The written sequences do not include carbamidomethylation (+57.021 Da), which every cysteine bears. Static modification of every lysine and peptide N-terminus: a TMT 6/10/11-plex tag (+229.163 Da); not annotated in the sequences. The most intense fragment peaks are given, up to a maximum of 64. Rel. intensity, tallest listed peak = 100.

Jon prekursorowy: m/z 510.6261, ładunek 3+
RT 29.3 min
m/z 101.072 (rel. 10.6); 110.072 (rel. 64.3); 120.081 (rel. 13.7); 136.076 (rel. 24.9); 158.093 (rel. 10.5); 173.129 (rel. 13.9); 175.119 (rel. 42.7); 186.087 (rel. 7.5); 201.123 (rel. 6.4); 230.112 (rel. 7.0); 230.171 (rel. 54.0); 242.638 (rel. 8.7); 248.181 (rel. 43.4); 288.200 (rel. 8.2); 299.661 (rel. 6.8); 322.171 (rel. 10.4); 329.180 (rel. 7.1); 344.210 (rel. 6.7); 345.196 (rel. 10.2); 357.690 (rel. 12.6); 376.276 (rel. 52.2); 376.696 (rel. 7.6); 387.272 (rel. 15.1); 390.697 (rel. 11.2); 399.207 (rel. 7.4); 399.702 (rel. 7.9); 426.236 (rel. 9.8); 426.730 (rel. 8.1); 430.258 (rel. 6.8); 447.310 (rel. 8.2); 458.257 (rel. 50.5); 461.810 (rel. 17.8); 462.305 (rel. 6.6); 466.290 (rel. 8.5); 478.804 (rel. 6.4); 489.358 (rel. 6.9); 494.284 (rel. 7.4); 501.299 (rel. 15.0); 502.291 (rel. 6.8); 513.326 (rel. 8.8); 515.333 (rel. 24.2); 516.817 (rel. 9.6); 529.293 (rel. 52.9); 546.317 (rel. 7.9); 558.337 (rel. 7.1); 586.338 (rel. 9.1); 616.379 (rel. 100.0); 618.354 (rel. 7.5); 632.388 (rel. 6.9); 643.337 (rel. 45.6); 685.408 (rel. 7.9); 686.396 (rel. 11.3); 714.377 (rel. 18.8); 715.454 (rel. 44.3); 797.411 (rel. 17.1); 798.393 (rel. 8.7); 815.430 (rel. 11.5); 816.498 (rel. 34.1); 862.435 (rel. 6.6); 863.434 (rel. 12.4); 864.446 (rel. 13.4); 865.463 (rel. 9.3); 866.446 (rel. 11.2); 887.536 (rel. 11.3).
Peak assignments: {"y1": 175.119, "y2": 288.200, "y3": 387.272, "y4": 515.333, "y5": 616.379, "y6": 715.454, "y7": 816.498, "y8": 887.536, "y9^2+": 501.299, "b2": 344.210, "b3": 458.257, "b4": 529.293, "b5": 643.337, "b6": 714.377, "b7": 815.430, "y1-17": 158.093, "b7-18": 797.411, "b7-17": 798.393, "a3": 430.258, "int(TV-28)": 173.129, "int(NA)": 186.087, "int(TV)": 201.123, "int(TQ)": 230.112, "int(VTQ)": 329.180, "Imm-Q": 101.072, "cleaved tag": 230.171}
Peptide: GGNANATVTQVLR - 0.99
PTMs: only the fixed ones; Cleavages seen: 11 of 12; Observed mass: 1528.856 Da; Order not fixed by the main ion series: G1-G2

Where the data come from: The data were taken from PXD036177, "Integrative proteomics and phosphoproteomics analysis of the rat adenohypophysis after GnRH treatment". Material from Rattus norvegicus was analysed. The sample: material: adenohypophysis; multiplexed conditions: negative control and GnRH (gonadorelin) treated. Digestion was done with trypsin. Mass spectrometer Q Exactive HF, fragmentation HCD.